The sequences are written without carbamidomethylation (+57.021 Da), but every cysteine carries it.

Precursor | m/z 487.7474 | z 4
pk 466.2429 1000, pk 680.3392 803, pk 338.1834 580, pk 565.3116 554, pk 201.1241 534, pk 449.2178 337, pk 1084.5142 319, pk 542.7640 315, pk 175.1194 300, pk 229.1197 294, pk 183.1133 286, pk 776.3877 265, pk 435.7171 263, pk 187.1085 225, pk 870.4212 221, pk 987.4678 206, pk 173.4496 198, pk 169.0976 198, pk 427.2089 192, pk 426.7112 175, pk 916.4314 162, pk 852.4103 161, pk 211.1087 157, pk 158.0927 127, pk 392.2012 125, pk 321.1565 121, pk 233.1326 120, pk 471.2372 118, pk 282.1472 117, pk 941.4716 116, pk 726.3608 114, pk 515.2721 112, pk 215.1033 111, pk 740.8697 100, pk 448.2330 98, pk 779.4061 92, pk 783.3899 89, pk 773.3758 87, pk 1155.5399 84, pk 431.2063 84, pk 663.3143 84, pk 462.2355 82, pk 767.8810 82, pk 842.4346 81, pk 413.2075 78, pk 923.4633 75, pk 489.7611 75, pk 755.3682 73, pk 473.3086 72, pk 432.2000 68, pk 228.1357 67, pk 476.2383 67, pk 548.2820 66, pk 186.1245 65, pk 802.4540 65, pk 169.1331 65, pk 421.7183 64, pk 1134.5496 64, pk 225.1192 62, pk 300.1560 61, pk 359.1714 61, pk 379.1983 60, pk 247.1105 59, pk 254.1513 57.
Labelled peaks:
| m/z | ion |
|---|---|
| 175.1194 | y1 |
| 338.1834 | y2 |
| 466.2429 | y3 |
| 565.3116 | y4 |
| 680.3392 | y5 |
| 779.4061 | y6 |
| 923.4633 | y8 |
| 462.2355 | y8++ |
| 1134.5496 | y10 |
| 740.8697 | y12++ |
| 776.3877 | y13++ |
| 229.1197 | b2 |
| 300.1560 | b3 |
| 158.0927 | y1-NH3 |
| 321.1565 | y2-NH3 |
| 448.2330 | y3-H2O |
| 449.2178 | y3-NH3 |
| 548.2820 | y4-NH3 |
| 663.3143 | y5-NH3 |
| 767.8810 | y13-NH3++ |
| 211.1087 | b2-H2O |
| 282.1472 | b3-H2O |
| 379.1983 | b4-H2O |
| 201.1241 | a2 |
| 169.0976 | internal-AP |
| 187.1085 | internal-SV |
| 215.1033 | internal-VD |
| 228.1357 | internal-VQ |
| 359.1714 | internal-PAW[+3.9949] |
| 515.2721 | internal-PAW[+3.9949]R |
Suggested sequence: EVAPAW[+3.9949]RPNGSVDVQYR
Certainty: high, 85%
Monoisotopic mass: 1946.9599 Da
Precursor mass error: +0.3 ppm
Bonds covered: 12 of 16
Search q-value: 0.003
Taxon: Fusobacterium nucleatum
Residues whose order the peaks leave open: E1-V2, W6-R7, P8-N9, G10-S11

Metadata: The sample was prepared from Fusobacterium nucleatum subsp. nucleatum ATCC 23726. Recorded for this sample: strain: ATCC 23726. Cleavage enzyme: trypsin. MS2 spectra: HCD, acquired on Orbitrap Fusion.